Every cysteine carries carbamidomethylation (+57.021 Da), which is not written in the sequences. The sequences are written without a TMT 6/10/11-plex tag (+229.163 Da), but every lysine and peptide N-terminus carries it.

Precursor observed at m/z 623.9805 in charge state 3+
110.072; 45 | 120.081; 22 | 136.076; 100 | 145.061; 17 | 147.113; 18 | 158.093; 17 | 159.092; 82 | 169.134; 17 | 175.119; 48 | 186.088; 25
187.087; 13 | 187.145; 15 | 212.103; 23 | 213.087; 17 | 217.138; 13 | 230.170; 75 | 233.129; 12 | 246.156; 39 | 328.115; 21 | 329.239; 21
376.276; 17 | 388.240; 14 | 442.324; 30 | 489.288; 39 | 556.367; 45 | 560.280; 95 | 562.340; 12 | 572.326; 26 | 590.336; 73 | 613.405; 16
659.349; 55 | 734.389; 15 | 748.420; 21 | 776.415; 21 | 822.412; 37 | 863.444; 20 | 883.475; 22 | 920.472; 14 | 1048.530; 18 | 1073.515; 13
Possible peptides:
  SATTWSGQYVGGAEAR [0.99]
Modified residues: only the fixed ones
Monoisotopic mass: 1868.9220 Da
Error: -1.2 ppm
Backbone bonds with an ion: 11 of 15
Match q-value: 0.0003
From protein: Streptavidin (P22629)
Termini: one end was not made by the enzyme
Ions assigned:
175.119  y1
246.156  y2
560.280  y6
659.349  y7
822.412  y8
388.240  b2
489.288  b3
590.336  b4
776.415  b5
863.444  b6
920.472  b7
1048.530  b8
158.093  y1-NH3
572.326  b4-H2O
562.340  a4
748.420  a5
145.061  internal SG
186.088  internal GQ
136.076  Y immonium
159.092  W immonium
230.170  whole tag

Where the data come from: This sample is of Drosophila melanogaster origin. Recorded for this sample: extract: iPOND streptavidin pull-down of EdU-labelled nascent chromatin; multiplexed conditions: EdU pulse and thymidine chase replicates. The enzyme used for digestion was trypsin. Fragmentation used: HCD.